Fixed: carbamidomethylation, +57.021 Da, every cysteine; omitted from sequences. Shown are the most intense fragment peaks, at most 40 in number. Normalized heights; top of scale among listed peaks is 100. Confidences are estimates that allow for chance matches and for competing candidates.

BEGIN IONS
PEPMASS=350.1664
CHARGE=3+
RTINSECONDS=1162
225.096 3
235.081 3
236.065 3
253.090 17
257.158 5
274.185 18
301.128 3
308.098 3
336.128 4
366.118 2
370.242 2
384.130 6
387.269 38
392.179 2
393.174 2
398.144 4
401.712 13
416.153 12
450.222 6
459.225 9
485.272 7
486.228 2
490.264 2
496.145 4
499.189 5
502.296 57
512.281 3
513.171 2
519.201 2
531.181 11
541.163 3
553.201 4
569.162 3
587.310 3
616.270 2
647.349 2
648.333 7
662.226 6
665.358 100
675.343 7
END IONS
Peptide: MDHYDIVR (confidence 0.99)
Elemental formula: C45H69N13O14S
Precursor error: -3.2 ppm
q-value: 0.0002
Source protein: Minor tail protein (25, Q9B096)
Organism: Mycobacterium phage
Measured neutral mass: 1047.477 Da
Order not shown by the fragments: V7-R8
Ions assigned: 225.096 [internal DH-28]; 253.090 [internal DH]; 257.158 [y2-17]; 274.185 [y2]; 301.128 [internal HY]; 366.118 [b3-18]; 370.242 [y3-17]; 384.130 [b3]; 387.269 [y3]; 392.179 [internal YDI]; 401.712 [y6(2+)]; 416.153 [internal DHY]; 450.222 [y7-18(2+)]; 459.225 [y7(2+)]; 485.272 [y4-17]; 502.296 [y4]; 531.181 [internal DHYD]; 647.349 [y5-18]; 648.333 [y5-17]; 662.226 [b5]; 665.358 [y5]

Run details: Sample origin: Mycobacterium phage Bxb1. Recorded for this sample: material: purified phage particles; extract: SDS lysate, S-trap tryptic digest. Cleavage enzyme: trypsin. What were the spectra measured on? timsTOF Pro 2.